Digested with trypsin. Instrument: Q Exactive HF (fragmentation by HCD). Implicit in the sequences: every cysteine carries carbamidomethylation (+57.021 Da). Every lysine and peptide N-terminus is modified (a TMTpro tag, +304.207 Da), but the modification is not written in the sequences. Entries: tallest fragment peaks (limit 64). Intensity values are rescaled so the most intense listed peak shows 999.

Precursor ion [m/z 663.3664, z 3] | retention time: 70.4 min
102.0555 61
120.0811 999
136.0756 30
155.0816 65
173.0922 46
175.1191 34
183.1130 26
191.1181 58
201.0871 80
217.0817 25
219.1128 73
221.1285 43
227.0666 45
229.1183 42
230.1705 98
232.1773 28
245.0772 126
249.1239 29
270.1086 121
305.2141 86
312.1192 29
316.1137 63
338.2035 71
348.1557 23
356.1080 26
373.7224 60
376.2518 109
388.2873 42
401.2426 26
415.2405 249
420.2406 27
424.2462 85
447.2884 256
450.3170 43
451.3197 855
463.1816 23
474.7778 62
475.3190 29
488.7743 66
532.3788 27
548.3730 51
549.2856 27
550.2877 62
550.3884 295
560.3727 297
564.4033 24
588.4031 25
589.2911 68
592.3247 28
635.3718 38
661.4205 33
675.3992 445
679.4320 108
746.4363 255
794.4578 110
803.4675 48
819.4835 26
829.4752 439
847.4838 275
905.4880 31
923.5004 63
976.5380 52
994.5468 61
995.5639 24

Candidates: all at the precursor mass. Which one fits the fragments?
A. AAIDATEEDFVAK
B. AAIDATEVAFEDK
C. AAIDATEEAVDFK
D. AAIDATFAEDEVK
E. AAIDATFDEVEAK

Answer: D
Matches (b and y ions) = 8 for A, 8 for B, 8 for C, 12 for D and 8 for E.

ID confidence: 99%
Peaks accounted for:
F immonium	120.08
y1	451.32
b4	675.40
b6-H2O	829.48
b3	560.37
y2	550.39
b6	847.48
b2	447.29
b5	746.44
ED internal	245.08
y4	794.46
b1	376.25
y3	679.43
tag ion	305.21
AE internal	201.09
FA internal	219.11
AT-H2O internal	155.08
AED internal	316.11
y5	923.50
b7	994.55
E immonium	102.06
FA-CO internal	191.12
b7-H2O	976.54
AT internal	173.09
ED-H2O internal	227.07
TF-CO internal	221.13
ID internal	229.12
y3-H2O	661.42
y5-H2O	905.49
TF internal	249.12
a3	532.38
a6	819.48
ED-CO internal	217.08
FAE internal	348.16
FAED internal	463.18